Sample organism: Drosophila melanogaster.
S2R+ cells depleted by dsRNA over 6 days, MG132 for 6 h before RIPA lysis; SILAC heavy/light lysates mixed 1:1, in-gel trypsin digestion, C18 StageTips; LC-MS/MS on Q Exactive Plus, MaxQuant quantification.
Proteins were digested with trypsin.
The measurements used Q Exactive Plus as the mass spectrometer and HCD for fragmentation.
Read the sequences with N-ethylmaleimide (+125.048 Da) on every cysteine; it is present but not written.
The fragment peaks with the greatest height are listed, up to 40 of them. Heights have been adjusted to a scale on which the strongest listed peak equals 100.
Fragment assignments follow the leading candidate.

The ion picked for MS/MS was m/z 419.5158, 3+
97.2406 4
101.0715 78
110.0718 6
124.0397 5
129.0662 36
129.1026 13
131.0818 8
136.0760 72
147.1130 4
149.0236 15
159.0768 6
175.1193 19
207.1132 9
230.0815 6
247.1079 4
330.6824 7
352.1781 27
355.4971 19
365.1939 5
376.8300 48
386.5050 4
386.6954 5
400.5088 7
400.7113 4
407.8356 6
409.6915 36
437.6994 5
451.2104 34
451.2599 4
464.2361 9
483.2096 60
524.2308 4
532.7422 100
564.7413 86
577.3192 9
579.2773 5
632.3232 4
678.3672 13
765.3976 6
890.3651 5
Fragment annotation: 101.07 (a2); 129.07 (b2); 136.08 (imm Y); 175.12 (y1); 352.18 (y5²⁺); 376.83 (y8³⁺); 400.51 (y9³⁺); 409.69 (y6²⁺); 451.21 (y7-CH4SO²⁺); 483.21 (y7²⁺); 532.74 (y8-CH4SO²⁺); 564.74 (y8²⁺)
Interpretation: GAYM[Oxidation]DQERDR
Conf.: high, 99%
Formula: C49H77N17O20S; Theoretical neutral mass: 1255.5251 Da; Error: +0.3 ppm; Intensity explained: 76%; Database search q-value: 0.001
Probably mixed in: ASTIDTTK, 2+, precursor 418.72. Ions: 147.11 (y1); 159.08 (b2); 464.24 (y4); 577.32 (y5); 678.37 (y6); 765.40 (y7)